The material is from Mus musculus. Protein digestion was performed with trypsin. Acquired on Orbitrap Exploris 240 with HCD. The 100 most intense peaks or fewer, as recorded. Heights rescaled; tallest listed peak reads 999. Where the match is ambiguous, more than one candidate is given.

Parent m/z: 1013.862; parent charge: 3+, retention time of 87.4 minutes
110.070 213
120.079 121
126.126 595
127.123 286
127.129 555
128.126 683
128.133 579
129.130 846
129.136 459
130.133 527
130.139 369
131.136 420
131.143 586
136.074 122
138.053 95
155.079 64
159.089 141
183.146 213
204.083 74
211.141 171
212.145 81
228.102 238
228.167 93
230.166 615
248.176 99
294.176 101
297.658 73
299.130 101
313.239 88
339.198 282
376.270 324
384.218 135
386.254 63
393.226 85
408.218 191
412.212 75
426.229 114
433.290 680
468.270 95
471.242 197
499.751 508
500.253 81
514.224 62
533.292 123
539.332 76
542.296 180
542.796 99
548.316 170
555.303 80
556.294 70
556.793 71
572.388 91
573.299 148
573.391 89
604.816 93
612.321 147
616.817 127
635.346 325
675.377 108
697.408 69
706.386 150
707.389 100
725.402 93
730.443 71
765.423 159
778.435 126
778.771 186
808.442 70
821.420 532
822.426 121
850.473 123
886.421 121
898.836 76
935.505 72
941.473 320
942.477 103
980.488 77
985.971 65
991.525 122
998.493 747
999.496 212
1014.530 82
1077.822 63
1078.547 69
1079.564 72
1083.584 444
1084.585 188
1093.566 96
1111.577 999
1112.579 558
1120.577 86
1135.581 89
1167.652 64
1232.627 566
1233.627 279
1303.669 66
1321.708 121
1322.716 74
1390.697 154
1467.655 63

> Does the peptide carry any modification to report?
Yes, report a TMT 6/10/11-plex tag on the N-terminus and a TMT 6/10/11-plex tag on K26.

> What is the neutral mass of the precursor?
With 1.00728 as the proton mass, (m/z − 1.00728) × 3 = 3038.564 Da.

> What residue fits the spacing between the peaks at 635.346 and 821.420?
Delta = 186.074; match: tryptophan (W) (residue mass 186.079).

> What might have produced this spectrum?
(+229.16)-THSGLTDGIPLQSISAPGSGIWSDGK(+229.16)
Certainty: secure

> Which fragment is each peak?
ion	m/z
y1	376.270
y2	433.290
y3	548.316
y4	635.346
y5	821.420
y7	991.525
y8	1078.547
y9	1135.581
y10	1232.627
y10(2+)	616.817
y11	1303.669
y12	1390.697
b2	468.270
b3	555.303
b4	612.321
b5	725.402
b7	941.473
b7(2+)	471.242
b8	998.493
b8(2+)	499.751
b9	1111.577
b9(2+)	556.294
b10(2+)	604.816
b11	1321.708
b4-H2O(2+)	297.658
b6-H2O	808.442
b8-H2O	980.488
b9-H2O	1093.566
a5	697.408
a9	1083.584
internal PG	155.079
internal IP-CO	183.146
internal IP	211.141
internal PGSG	299.130
internal PLQ	339.198
internal PGSGI	412.212
internal PLQS	426.229
imm H	110.070
imm W	159.089
intact tag	230.166
reporter	126.126
reporter	127.123
reporter	127.129
reporter	128.126
reporter	128.133
reporter	129.130
reporter	129.136
reporter	130.133
reporter	130.139
reporter	131.136
reporter	131.143
b8(2+) iso1	500.253
b9(2+) iso1	556.793
y5 iso1	822.426
b7 iso1	942.477
b8 iso1	999.496
a9 iso1	1084.585
b9 iso1	1112.579
y10 iso1	1233.627
b11 iso1	1322.716

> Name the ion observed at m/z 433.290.
m/z 433.290 is y2: the last 2 residues (GK), charge 1+.

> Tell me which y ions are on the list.
y1, y2, y3, y4, y5, y7, y8, y9, y10, y11 and y12.